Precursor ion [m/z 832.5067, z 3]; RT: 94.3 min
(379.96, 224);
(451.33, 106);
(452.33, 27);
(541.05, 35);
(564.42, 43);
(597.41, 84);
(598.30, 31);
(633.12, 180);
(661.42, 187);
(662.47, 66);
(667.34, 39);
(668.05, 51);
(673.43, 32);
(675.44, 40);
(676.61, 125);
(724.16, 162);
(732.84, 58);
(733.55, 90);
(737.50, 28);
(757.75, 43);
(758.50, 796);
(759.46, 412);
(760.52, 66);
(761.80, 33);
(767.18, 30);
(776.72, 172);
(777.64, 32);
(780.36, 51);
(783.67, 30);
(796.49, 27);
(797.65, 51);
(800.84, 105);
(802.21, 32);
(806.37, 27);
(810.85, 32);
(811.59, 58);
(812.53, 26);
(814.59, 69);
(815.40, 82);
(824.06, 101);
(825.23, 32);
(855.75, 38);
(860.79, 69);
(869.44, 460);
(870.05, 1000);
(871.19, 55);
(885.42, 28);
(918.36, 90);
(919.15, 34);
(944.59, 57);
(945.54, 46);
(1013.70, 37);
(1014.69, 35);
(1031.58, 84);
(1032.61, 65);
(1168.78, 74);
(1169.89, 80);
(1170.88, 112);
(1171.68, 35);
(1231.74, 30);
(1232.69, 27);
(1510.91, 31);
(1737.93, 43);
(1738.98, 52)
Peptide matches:
* [TMTpro]-K[TMTpro]QAGSLASLSDAPPLK[TMTpro] (confidence 0.99)
PTMs: a TMTpro tag on the N-terminus, a TMTpro tag on K1 and a TMTpro tag on K16
Calculated mass: 2494.4941 Da
Intensity explained: 56%
Backbone bonds with an ion: 12 of 15
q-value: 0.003
Order not fixed by the main ion series: Q2-A3, G4-S5, D11-A12
Ion assignments:
(379.96, 224) y4^2+;
(451.33, 106) y1;
(452.33, 27) y1 13C;
(541.05, 35) b5^2+;
(564.42, 43) y2;
(597.41, 84) b6^2+;
(598.30, 31) none;
(633.12, 180) b7^2+;
(661.42, 187) y3;
(662.47, 66) y3 13C;
(667.34, 39) none;
(668.05, 51) none;
(673.43, 32) none;
(675.44, 40) none;
(676.61, 125) b8^2+;
(724.16, 162) b9-H2O^2+;
(732.84, 58) none;
(733.55, 90) none;
(737.50, 28) b1;
(757.75, 43) none;
(758.50, 796) y4;
(759.46, 412) y4 13C;
(760.52, 66) none;
(761.80, 33) none;
(767.18, 30) none;
(776.72, 172) b10^2+;
(777.64, 32) none;
(780.36, 51) y13^2+;
(783.67, 30) none;
(796.49, 27) none;
(797.65, 51) none;
(800.84, 105) none;
(802.21, 32) none;
(806.37, 27) none;
(810.85, 32) none;
(811.59, 58) y5-H2O;
(812.53, 26) none;
(814.59, 69) none;
(815.40, 82) none;
(824.06, 101) none;
(825.23, 32) none;
(855.75, 38) none;
(860.79, 69) none;
(869.44, 460) b12^2+;
(870.05, 1000) none;
(871.19, 55) none;
(885.42, 28) none;
(918.36, 90) b13^2+;
(919.15, 34) none;
(944.59, 57) y6;
(945.54, 46) none;
(1013.70, 37) none;
(1014.69, 35) none;
(1031.58, 84) y7;
(1032.61, 65) y7 13C;
(1168.78, 74) none;
(1169.89, 80) none;
(1170.88, 112) none;
(1171.68, 35) none;
(1231.74, 30) y9;
(1232.69, 27) y9 13C;
(1510.91, 31) none;
(1737.93, 43) b12;
(1738.98, 52) b12 13C

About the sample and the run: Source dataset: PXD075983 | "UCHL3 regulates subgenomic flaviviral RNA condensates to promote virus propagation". The sample originates from Homo sapiens. Experimental condition: strain: HEK293; material: streptavidin pulldown of cell lysate; extract: biotinylated proteins (BASU proximity labelling, streptavidin enrichment); mixed conditions: ZIKV sfRNA-BoxB or control RNA motif, Zika virus or mock infection. Proteins were cut into peptides with trypsin. Run on Q Exactive HF, fragmented with CID. Fragment masses are of low resolution, good to about 0.5 m/z.